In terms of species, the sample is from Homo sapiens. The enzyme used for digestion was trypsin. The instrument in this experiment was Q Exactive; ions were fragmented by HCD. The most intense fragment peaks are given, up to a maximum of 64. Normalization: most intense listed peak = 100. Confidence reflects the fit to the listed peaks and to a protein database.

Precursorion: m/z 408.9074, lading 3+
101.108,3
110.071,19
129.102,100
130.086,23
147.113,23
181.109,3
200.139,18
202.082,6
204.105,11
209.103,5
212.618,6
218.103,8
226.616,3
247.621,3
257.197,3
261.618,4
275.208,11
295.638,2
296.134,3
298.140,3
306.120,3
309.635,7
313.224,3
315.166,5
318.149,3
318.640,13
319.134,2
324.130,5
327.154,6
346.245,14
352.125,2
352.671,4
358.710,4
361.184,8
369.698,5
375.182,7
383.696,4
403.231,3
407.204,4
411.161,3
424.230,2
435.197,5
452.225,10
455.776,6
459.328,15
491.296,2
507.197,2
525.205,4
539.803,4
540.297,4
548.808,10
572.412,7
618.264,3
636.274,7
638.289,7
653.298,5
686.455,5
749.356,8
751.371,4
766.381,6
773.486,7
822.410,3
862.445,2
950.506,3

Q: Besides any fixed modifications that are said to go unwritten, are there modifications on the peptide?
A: Nope.

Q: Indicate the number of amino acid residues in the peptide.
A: The peptide has 11 residues.

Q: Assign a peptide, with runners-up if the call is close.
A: KDAHSNLLAKK - 0.99

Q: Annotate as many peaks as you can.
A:
129.102 → y1-18
130.086 → y1-17
147.113 → y1
110.071 → imm. H
200.139 → internal AK
459.328 → y4
346.245 → y3
318.640 → b6-17^2
275.208 → y2
452.225 → b4
548.808 → y10^2
218.103 → b4-17^2
749.356 → b7-17
375.182 → b7-17^2
636.274 → b6-17
773.486 → y7
572.412 → y5
327.154 → b6^2
455.776 → y8^2
766.381 → b7
202.082 → internal SN
315.166 → b3
653.298 → b6
435.197 → b4-17
209.103 → internal AH
324.130 → internal DAH
686.455 → y6
383.696 → b7^2
539.803 → b10^2
540.297 → y10-17^2
261.618 → b5-17^2
257.197 → y2-18
296.134 → internal AHS
403.231 → prec-17^3
101.108 → a1
226.616 → b4^2
950.506 → b9
411.161 → internal DAHS
318.149 → b6-18^2
313.224 → internal LAK
298.140 → b3-17
181.109 → internal AH-28
424.230 → a4
491.296 → y9^2
862.445 → b8-17

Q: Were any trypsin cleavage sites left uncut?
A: Cleavage did not occur after K1 and K10; the total is 2.

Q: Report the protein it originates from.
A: Protein NipSnap homolog 2 (NIPSNAP2, O75323), residues 58 to 68.

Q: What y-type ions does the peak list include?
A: y1, y2, y3, y4, y5, y6, y7, y8, y9 and y10.